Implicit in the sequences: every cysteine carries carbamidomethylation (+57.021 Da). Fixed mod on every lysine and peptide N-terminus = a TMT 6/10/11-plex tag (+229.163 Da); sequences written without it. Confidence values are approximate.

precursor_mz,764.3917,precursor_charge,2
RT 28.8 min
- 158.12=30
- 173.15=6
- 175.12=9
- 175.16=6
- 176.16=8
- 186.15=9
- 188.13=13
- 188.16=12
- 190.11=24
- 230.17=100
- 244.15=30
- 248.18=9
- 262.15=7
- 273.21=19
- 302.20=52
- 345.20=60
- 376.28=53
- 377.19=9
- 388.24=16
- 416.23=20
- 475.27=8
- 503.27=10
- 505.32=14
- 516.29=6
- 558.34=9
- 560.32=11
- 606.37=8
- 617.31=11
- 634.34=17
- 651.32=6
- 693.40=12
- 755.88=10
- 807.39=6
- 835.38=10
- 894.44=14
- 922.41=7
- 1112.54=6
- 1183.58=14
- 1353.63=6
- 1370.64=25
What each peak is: 376.28: y1, 505.32: y2, 606.37: y3, 693.40: y4, 1112.54: y7, 1183.58: y8, 345.20: b1, 416.23: b2, 503.27: b3, 617.31: b4, 835.38: b5, 922.41: b6, 894.44: y5-NH3, 388.24: a2, 475.27: a3, 807.39: a5, 755.88: prec-NH3^2, 230.17: whole tag
Candidate peptides:
- DASNW(diox)STEK	strong, 90%
Modifications: dioxidation on W5
Elemental formula: C59[13C]8H104N14[15N]2O24
Calculated monoisotopic mass: 1526.7618 Da
Share of listed intensity explained: 54%
Protein match: Activator of 90 kDa heat shock protein ATPase homolog 1 (Ahsa1, Q8BK64)
Residues: 31-39
Taxon: Mus musculus
Precursor neutral mass: 1526.769 Da
Residues whose order the peaks leave open: none

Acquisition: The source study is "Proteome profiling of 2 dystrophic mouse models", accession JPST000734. Sample from Mus musculus. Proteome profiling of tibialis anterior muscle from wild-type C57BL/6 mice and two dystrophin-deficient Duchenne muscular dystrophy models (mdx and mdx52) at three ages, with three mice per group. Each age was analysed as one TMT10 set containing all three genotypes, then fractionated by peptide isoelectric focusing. Experimental condition: strain: C57BL/6 background; material: tibialis anterior muscle; health: mixed: healthy and Duchenne muscular dystrophy models; time: 16 weeks of age; multiplexed genotypes: wild type, mdx, mdx52 (3 mice each); fraction: IEF fraction 36. The proteins had been digested by trypsin. Acquisition: HCD on Q Exactive.